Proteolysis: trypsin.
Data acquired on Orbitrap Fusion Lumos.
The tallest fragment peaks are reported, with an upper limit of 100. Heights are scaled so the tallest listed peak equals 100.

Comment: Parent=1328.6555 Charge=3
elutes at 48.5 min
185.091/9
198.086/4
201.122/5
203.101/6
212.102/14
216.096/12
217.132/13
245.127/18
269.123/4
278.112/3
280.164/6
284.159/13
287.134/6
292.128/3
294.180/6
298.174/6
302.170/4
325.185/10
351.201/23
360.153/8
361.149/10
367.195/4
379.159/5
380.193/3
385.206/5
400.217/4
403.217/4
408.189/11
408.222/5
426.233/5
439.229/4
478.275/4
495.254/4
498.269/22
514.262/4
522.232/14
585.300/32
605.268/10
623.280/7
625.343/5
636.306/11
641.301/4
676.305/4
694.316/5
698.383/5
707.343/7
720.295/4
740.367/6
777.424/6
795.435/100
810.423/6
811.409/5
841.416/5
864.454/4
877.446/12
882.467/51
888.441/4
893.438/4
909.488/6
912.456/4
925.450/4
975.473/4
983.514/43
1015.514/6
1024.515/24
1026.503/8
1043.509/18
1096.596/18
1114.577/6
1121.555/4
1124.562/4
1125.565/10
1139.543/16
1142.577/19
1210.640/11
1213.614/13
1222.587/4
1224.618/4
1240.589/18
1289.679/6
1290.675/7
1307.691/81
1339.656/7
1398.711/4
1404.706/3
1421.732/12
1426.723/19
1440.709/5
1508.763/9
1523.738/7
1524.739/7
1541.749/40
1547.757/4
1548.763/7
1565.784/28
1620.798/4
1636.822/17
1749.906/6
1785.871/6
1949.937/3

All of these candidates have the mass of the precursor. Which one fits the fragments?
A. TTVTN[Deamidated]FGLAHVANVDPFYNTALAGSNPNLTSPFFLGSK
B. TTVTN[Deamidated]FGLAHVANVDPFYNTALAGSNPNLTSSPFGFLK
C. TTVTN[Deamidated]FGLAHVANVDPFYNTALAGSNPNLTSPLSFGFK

Chosen: C (TTVTN[Deamidated]FGLAHVANVDPFYNTALAGSNPNLTSPLSFGFK).

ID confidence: 0.95
Annotated peaks:
| m/z | ion |
|---|---|
| 294.180 | y(2) |
| 351.201 | y(3) |
| 498.269 | y(4) |
| 585.300 | y(5) |
| 698.383 | y(6) |
| 795.435 | y(7) |
| 882.467 | y(8) |
| 983.514 | y(9) |
| 1096.596 | y(10) |
| 1210.640 | y(11) |
| 1307.691 | y(12) |
| 1421.732 | y(13) |
| 1508.763 | y(14) |
| 1565.784 | y(15) |
| 1636.822 | y(16) |
| 1749.906 | y(17) |
| 203.101 | b(2) |
| 302.170 | b(3) |
| 403.217 | b(4) |
| 1043.509 | b(10) |
| 1142.577 | b(11) |
| 1213.614 | b(12) |
| 1426.723 | b(14) |
| 1541.749 | b(15) |
| 1785.871 | b(17) |
| 893.438 | b(17)²⁺ |
| 777.424 | y(7)-H2O |
| 864.454 | y(8)-H2O |
| 1289.679 | y(12)-H2O |
| 1290.675 | y(12)-NH3 |
| 1404.706 | y(13)-NH3 |
| 1548.763 | y(15)-NH3 |
| 185.091 | b(2)-H2O |
| 284.159 | b(3)-H2O |
| 385.206 | b(4)-H2O |
| 888.441 | b(9)-H2O |
| 1124.562 | b(11)-H2O |
| 1523.738 | b(15)-H2O |
| 1620.798 | b(16)-H2O |
| 1015.514 | a(10) |
| 1114.577 | a(11) |
| 198.086 | int(NT-H2O) |
| 201.122 | int(TV) |
| 212.102 | int(NP) |
| 216.096 | int(NT) |
| 217.132 | int(PF-CO) |
| 245.127 | int(PF) |
| 269.123 | int(NTA-H2O) |
| 278.112 | int(YN) |
| 280.164 | int(SPL-H2O) |
| 287.134 | int(NTA) |
| 292.128 | int(SFG) |
| 298.174 | int(SPL) |
| 325.185 | int(PNL) |
| 360.153 | int(DPF) |
| 361.149 | int(YNT-H2O) |
| 379.159 | int(YNT) |
| 400.217 | int(NTAL) |
| 408.189 | int(PFY) |
| 426.233 | int(PNLT) |
| 439.229 | int(NPNL) |
| 522.232 | int(PFYN) |
| 623.280 | int(PFYNT) |
| 694.316 | int(PFYNTA) |
| 1524.739 | b(15)-H2O+i |